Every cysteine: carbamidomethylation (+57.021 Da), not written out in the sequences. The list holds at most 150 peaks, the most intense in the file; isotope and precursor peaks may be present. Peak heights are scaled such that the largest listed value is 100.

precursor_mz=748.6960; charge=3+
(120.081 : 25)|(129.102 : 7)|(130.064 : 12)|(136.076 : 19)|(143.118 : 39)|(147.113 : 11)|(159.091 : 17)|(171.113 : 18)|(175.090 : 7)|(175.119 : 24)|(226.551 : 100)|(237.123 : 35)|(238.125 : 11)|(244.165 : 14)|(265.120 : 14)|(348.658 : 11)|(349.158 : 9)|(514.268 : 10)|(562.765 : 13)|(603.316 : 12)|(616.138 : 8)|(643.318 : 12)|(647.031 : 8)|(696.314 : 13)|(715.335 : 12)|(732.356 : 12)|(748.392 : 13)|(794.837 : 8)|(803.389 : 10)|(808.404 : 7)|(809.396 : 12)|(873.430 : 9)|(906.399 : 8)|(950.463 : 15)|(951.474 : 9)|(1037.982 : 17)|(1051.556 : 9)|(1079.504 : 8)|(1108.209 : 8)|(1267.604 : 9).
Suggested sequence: AVPEGFHQIWEFAESANSPK (confidence 90%)
Modifications: none | Precursor error: +0.6 ppm | Bonds covered: 8 of 19 | Source protein: ER membrane protein complex subunit 1 (FOMPIDRAFT_1163474, S8E5L5) | Residues the ladder does not order: A1-V2, P3-W10, S15-S18
Peaks accounted for: Imm-F (120.081), y1-H2O (129.102), a2 (143.118), y1 (147.113), Imm-W (159.091), b2 (171.113), y2 (244.165), y6 (603.316), PEGFHQ internal (696.314), y7-NH3 (715.335), y7 (732.356), y8 (803.389), y9 (950.463), y9 M+1 (951.474), y10 (1079.504)

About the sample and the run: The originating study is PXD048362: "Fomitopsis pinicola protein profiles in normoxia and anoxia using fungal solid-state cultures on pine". organism=Fomitopsis pinicola. Digestion: trypsin. The peptides were measured on Orbitrap Exploris 480.